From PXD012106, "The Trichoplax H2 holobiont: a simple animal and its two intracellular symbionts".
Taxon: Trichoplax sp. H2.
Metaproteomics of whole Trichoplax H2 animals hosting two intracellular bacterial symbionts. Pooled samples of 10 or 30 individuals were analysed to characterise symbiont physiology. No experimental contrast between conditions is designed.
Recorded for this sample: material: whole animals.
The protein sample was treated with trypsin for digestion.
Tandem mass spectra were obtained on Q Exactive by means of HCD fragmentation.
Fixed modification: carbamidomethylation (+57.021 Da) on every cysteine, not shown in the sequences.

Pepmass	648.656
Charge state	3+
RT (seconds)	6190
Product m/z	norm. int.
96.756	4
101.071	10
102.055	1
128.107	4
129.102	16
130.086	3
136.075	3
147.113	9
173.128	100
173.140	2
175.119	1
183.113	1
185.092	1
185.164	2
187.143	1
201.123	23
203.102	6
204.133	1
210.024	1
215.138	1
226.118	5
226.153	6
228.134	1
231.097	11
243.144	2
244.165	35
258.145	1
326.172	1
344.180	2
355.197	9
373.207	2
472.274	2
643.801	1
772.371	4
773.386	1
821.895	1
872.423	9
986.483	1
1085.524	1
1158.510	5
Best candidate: TVTELNKGDDVDNAVEPK
Confidence: 99%
Formula: C81H134N22O33; Calculated mass: 1942.9484 Da; Bonds covered: 9 of 17; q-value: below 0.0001; Observed mass: 1942.946 Da
Peak identities: {"imm. E": 102.055, "y1-H2O": 129.102, "y1-NH3": 130.086, "y1": 147.113, "a2": 173.128, "b2-H2O": 183.113, "b2": 201.123, "int(TE-CO)": 203.102, "y2-H2O": 226.153, "int(LN)": 228.134, "int(TE)": 231.097, "int(NK)": 243.144, "y2": 244.165, "int(VEP)": 326.172, "int(TEL)": 344.180, "y3-H2O": 355.197, "y3": 373.207, "y4": 472.274, "y7": 772.371, "y15++": 821.895, "y16++": 872.423, "y9": 986.483, "y11": 1158.510}